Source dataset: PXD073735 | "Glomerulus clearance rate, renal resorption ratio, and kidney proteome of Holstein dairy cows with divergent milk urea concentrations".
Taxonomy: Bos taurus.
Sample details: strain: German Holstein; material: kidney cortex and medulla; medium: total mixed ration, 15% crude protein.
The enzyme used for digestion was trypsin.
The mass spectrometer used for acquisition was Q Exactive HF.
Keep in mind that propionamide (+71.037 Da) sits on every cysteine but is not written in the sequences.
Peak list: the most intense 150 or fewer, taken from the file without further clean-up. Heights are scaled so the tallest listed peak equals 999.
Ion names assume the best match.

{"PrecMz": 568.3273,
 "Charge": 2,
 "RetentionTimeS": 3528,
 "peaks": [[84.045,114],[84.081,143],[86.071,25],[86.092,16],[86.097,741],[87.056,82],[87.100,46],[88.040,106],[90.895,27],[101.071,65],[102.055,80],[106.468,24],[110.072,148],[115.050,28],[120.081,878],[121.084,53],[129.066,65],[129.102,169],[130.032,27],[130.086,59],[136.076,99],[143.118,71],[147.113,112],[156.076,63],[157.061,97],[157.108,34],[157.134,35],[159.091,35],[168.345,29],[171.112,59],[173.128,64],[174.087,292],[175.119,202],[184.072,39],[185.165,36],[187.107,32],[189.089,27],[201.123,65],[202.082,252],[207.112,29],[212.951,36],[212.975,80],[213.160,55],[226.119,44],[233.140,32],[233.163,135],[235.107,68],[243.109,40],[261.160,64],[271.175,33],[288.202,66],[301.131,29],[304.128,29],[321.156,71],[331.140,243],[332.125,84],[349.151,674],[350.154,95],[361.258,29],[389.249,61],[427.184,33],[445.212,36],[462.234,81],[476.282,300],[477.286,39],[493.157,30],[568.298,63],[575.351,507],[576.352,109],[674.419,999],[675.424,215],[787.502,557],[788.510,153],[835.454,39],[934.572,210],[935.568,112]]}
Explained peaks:
175.12: y1 +R
288.20: y2 +L
389.25: y3 +T
476.28: y4 +S
575.35: y5 +V
674.42: y6 +V
787.50: y7 +I
934.57: y8 +F
202.08: b2 +NS
349.15: b3 +F
462.23: b4 +I
157.11: y1-H2O
271.18: y2-NH3
184.07: b2-H2O
331.14: b3-H2O
332.13: b3-NH3
445.21: b4-NH3
87.06: a1
174.09: a2
321.16: a3
185.17: int IV-CO
187.11: int VS
189.09: int ST
207.11: int SF-CO
213.16: int IV
233.16: int FI-CO
235.11: int SF
261.16: int FI
86.10: imm L/I
120.08: imm F
87.10: imm L/I M+1
121.08: imm F M+1
350.15: b3 M+1
477.29: y4 M+1
576.35: y5 M+1
675.42: y6 M+1
788.51: y7 M+1
935.57: y8 M+1
Proposed sequence: NSFIVVSTLR
Confidence: 0.99
Modifications: none
Precursor error: +0.3 ppm
Intensity explained: 77%
Backbone bonds with an ion: 8 of 9
From protein: Low-density lipoprotein receptor-related protein 2 (LRP2, F1N6H1)
Protein's organism: Bos taurus
Precursor neutral mass: 1134.640 Da
Termini: one end was not made by the enzyme
Residues the ladder does not order: N1-S2